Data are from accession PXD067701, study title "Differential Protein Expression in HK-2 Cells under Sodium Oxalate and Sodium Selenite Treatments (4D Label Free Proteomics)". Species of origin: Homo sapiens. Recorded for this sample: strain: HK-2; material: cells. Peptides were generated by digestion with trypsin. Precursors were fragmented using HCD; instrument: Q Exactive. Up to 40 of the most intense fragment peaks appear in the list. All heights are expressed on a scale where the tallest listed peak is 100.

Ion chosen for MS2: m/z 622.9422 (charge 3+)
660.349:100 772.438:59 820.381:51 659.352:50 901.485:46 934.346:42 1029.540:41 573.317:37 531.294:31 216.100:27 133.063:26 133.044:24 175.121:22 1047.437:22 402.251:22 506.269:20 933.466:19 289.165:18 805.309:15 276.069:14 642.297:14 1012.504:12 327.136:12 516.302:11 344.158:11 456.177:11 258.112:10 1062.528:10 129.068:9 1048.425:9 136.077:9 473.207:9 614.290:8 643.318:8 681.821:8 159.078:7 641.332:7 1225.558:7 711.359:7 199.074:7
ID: DC[Carbamidomethyl]TQHYELC[Carbamidomethyl]SGNQVR (almost certain, 99%)
PTMs: carbamidomethylation on C2 and carbamidomethylation on C9
Elemental formula: C74H115N25O28S2
Calculated monoisotopic mass: 1865.7785 Da
Cleavages seen: 9 of 14
Protein match: Thioredoxin domain-containing protein 5 (TXNDC5, Q8NBS9)
Position in protein: 246-260
Protein's organism: Homo sapiens
Observed mass: 1865.805 Da
Cleavage: one end was not made by the enzyme
Residues the ladder does not order: D1-C2, T3-Q4, H5-Y6, G11-N12, Q13-V14
Ions assigned:
133.044  imm. C(cam)
136.077  imm. Y
175.121  y1+
276.069  b2+
402.251  y3+
573.317  y5+
643.318  y6-NH3+
660.349  y6+
681.821  y11++
805.309  b6+
820.381  y7+
933.466  y8+
934.346  b7+
1047.437  b8+